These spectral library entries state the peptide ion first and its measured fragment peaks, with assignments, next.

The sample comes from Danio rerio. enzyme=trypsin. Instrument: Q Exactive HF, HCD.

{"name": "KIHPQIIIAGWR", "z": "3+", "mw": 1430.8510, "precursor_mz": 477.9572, "Mz": [110.0718, 111.7920, 112.6506, 120.0816, 129.1027, 130.0869, 133.0612, 136.0757, 143.1183, 147.1128, 157.1336, 171.1132, 175.1194, 175.8454, 176.4998, 185.1282, 187.5658, 194.0339, 201.1240, 213.1264, 213.1528, 215.1391, 221.1402, 225.1004, 226.1188, 229.1185, 249.1599, 270.3628, 283.1439, 302.6814, 309.1569, 327.1690, 379.2456, 398.2029, 401.7715, 418.2201, 449.7130, 463.2334, 485.2547, 489.2564, 512.2922, 602.3438, 604.3553, 678.3568, 687.5832, 700.4178, 709.3436, 713.3714, 715.4178, 717.4409, 726.3303, 751.4730, 828.5079, 830.5229], "I": [24, 9, 10, 69, 32, 10, 100, 51, 21, 20, 19, 10, 28, 10, 10, 12, 12, 12, 68, 43, 33, 17, 12, 11, 28, 19, 19, 10, 25, 13, 23, 17, 15, 14, 13, 37, 10, 16, 13, 77, 10, 82, 27, 15, 10, 14, 14, 10, 35, 45, 25, 12, 15, 23], "ann": ["imm(H)", "", "", "", "", "", "", "", "", "", "", "", "y1", "", "", "", "", "", "", "", "", "", "", "", "", "", "", "", "", "b5++", "", "", "b3", "", "", "y3", "", "", "", "y4", "", "y5", "b5", "", "", "b6-NH3", "", "", "y6", "b6", "", "", "y7", "b7"]}
Confidence: firm, 99%

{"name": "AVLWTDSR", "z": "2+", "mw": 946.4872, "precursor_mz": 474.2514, "Mz": [116.0712, 120.0813, 129.1027, 130.0657, 133.0434, 139.0506, 141.1025, 143.0820, 143.1181, 147.1131, 159.0920, 161.0925, 171.1132, 175.1192, 178.0647, 187.1439, 189.0868, 213.0337, 213.3764, 226.1555, 230.0599, 242.1507, 244.1664, 249.0989, 262.1514, 272.1769, 284.1617, 284.1974, 288.2041, 293.0745, 300.1717, 304.0411, 321.0691, 329.1284, 341.2182, 377.1786, 380.1928, 387.2721, 388.2742, 392.1412, 395.2112, 412.2348, 420.1377, 422.1370, 478.2269, 516.3156, 517.3179, 527.2981, 562.2278, 578.2237, 601.3713, 606.2190, 626.3676, 627.3598, 644.3748, 645.3767, 646.3902, 663.3841, 664.3061, 703.2705, 757.4583, 758.4623, 777.3908, 786.3962], "I": [84, 8, 76, 8, 16, 7, 14, 7, 49, 4, 16, 9, 39, 13, 29, 5, 7, 4, 5, 100, 5, 4, 14, 6, 38, 9, 5, 4, 4, 4, 8, 6, 33, 25, 26, 5, 4, 4, 4, 6, 4, 13, 65, 4, 39, 8, 13, 11, 7, 8, 5, 17, 8, 8, 16, 35, 6, 6, 55, 8, 5, 22, 51, 5], "ann": ["", "", "", "", "", "", "", "", "a2", "", "imm(W)", "", "b2", "y1", "", "", "", "", "", "", "", "", "", "", "y2", "", "", "b3", "", "", "", "", "", "", "", "y3", "y6-H2O++", "", "", "", "", "", "", "", "y4", "", "", "", "", "", "", "", "", "", "", "", "", "", "y5", "", "", "", "y6", ""]}
Confidence: firm, 99%

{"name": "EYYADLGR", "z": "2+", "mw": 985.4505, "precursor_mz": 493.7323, "Mz": [110.0720, 120.0812, 129.1026, 130.0861, 136.0759, 141.1033, 143.1187, 147.1132, 158.0922, 159.0915, 159.1137, 169.1338, 173.1292, 175.1195, 180.1028, 183.1136, 187.1077, 188.7004, 197.1290, 201.1238, 212.8700, 212.8940, 215.1038, 217.1364, 229.1187, 232.1407, 235.1190, 242.1856, 247.1079, 260.1957, 265.1189, 288.2035, 293.1140, 294.1777, 301.4467, 302.1174, 337.6709, 345.2259, 346.1768, 373.1899, 373.3095, 401.1855, 402.2488, 452.2256, 460.2515, 472.7367, 473.2399, 504.7336, 507.2377, 508.2330, 515.3333, 531.2885, 536.7777, 587.3542, 608.2795, 625.3193, 636.3387, 674.3303, 694.3533, 707.3481, 729.4391, 911.4299, 944.4594, 1008.4536], "I": [11, 21, 67, 7, 56, 6, 7, 17, 5, 6, 6, 14, 5, 23, 10, 6, 22, 5, 6, 100, 33, 9, 7, 5, 20, 6, 6, 6, 11, 5, 19, 8, 16, 4, 8, 7, 4, 12, 4, 6, 4, 5, 9, 5, 15, 6, 7, 23, 29, 8, 27, 16, 4, 4, 26, 9, 5, 17, 23, 5, 6, 5, 15, 9], "ann": ["", "", "", "", "imm(Y)", "", "", "", "y1-NH3", "", "", "", "", "y1", "", "", "", "", "", "", "", "", "", "", "", "y2", "", "", "", "", "a2", "", "b2", "", "", "", "", "y3", "", "", "", "", "", "", "y4", "", "", "", "", "", "", "y5", "", "", "", "", "", "", "y6", "", "", "", "", ""]}
Confidence: firm, 99%